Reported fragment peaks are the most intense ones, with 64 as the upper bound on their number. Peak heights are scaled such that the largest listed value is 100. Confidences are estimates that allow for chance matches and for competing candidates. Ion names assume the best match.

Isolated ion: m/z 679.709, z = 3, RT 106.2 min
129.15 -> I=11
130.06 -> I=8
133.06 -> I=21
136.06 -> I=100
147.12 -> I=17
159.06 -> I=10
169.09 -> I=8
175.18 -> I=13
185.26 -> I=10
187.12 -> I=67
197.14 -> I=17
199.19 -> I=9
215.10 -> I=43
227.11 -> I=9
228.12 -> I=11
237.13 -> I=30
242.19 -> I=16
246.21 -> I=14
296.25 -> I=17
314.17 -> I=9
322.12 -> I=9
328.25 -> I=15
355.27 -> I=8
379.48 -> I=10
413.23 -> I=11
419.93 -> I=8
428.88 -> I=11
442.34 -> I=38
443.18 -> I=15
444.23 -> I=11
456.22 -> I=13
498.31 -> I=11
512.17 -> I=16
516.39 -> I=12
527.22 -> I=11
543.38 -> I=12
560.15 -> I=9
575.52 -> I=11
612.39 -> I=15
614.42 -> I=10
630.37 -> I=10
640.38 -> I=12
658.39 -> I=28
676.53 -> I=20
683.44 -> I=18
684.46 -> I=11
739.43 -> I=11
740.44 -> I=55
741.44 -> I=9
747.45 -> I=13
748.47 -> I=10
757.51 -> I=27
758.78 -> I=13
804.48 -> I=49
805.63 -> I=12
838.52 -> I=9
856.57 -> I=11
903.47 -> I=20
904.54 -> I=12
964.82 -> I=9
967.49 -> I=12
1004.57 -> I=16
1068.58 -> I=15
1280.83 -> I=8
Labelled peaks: {"y1 +K": 147.12, "y2 +V": 246.21, "y4 +PV": 442.34, "y6 +SM[+15.9949]": 676.53, "y7 +A": 747.45, "y8 +G": 804.48, "y9 +Y": 967.49, "y10 +T": 1068.58, "y12 +VL": 1280.83, "b2 +TL": 215.10, "b3 +L": 328.25, "b4 +Q": 456.22, "b6 +MA": 658.39, "b7 +V": 757.51, "b8 +V": 856.57, "y1-H2O": 129.15, "b2-H2O": 197.14, "b6-H2O": 640.38, "b7-H2O": 739.43, "b7-NH3": 740.44, "b8-H2O": 838.52, "a2": 187.12, "a6": 630.37, "immonium Y": 136.06, "y4 isotope": 443.18, "b7-NH3 isotope": 741.44, "y8 isotope": 805.63}
Top candidate: TLLQMAVVLTYGASM[+15.9949]PVVK (confidence 0.99)
Modifications: oxidation on M15; Formula: C92H157N21O26S2; Calculated mass: 2036.1050 Da; Cleavages seen: 14 of 18; Source protein: Phospho-2-dehydro-3-deoxyheptonate aldolase AroG (aroG, A0R033); Neutral mass: 2036.105 Da; Stretches of unproven order: T1-L2, M5-A6, S14-M15, P16-V17

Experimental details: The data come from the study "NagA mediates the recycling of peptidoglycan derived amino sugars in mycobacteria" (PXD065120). Sample origin: Mycolicibacterium smegmatis. Enzyme: trypsin. Note that the instrument was Orbitrap Fusion. Low-resolution MS/MS; allow 0.5 m/z on fragment masses.